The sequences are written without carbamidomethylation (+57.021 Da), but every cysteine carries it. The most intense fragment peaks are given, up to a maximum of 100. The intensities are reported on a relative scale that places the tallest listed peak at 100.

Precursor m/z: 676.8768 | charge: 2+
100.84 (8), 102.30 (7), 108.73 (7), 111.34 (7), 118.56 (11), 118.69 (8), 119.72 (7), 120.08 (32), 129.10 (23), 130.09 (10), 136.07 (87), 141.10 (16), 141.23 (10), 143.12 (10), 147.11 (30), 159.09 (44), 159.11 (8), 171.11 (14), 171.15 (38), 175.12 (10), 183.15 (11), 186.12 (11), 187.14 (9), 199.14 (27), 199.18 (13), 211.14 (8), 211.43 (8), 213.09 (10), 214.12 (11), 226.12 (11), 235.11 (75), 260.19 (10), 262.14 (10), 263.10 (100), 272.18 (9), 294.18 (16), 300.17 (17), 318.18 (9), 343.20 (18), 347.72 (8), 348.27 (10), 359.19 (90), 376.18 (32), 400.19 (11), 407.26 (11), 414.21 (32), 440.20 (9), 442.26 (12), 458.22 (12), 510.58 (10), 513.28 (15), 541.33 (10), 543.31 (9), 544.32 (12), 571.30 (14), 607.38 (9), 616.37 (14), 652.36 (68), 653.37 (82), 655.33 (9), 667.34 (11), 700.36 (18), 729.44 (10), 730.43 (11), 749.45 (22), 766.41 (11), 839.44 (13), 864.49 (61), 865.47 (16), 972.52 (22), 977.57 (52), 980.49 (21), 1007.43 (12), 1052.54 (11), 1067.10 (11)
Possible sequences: {"DFLLDAATVIFK": "99%"}
Monoisotopic mass: 1351.7388 Da; Mass error: +0.2 ppm; Share of listed intensity explained: 32%; Bond coverage: 8 of 11; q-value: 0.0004; Observed mass: 1351.739 Da; Order not shown by the fragments: D1-F2, T8-V9
Assignments:
120.08 imm. F
129.10 y1-H2O
130.09 y1-NH3
147.11 y1
235.11 a2
263.10 b2
294.18 y2
343.20 internal AATV
376.18 b3
407.26 y3
607.38 y5
749.45 y7
864.49 y8
977.57 y9
Likely also present: VVATAVVSDTINEIQEVLK/3 at m/z 676.71, with b2 199.14, y2 260.19, b5 442.26, b6 541.33, y5 616.37, y6 729.44

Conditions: Material from Marchantia polymorpha was analysed. Recorded for this sample: run type: fraction series; material: thallus with rhizoids; pooled conditions: Tak-1, Tak-2, Mpfer-1, Mpmri-1; extract: strong cation exchange fractionation; fraction: SCX fraction 7. Digestion enzyme: trypsin. Fragmentation was carried out by HCD, with Q Exactive Plus as the instrument.